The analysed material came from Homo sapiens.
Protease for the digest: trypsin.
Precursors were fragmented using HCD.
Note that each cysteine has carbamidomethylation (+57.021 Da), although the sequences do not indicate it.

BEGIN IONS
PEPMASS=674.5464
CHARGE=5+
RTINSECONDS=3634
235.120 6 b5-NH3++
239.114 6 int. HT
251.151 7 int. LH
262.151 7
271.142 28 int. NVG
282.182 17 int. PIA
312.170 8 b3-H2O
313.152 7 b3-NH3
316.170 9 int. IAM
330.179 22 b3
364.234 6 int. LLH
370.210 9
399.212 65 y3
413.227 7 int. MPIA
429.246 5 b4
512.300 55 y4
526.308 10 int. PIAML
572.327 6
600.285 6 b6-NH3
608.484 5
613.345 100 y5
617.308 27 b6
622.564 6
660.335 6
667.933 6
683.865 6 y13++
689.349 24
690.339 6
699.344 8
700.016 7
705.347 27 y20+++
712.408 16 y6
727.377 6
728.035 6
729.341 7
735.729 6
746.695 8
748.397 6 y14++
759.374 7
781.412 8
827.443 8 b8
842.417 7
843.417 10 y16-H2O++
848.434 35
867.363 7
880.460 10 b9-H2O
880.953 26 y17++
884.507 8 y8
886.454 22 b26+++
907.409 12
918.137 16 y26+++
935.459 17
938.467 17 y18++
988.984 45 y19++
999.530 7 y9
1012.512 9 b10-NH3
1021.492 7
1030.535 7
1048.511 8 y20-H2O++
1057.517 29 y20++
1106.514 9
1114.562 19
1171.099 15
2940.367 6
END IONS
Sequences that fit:
  SKNVGMPIAMLLHTDGAHERPGGDATVTISHR | secure, 98%
Precursor mass error: +2.3 ppm
Share of listed intensity explained: 71%
Order not fixed by the main ion series: S1-N3, G5-M6, P7-I8, A9-L12, G16-H18, R20-G23, A25-T26, S30-R32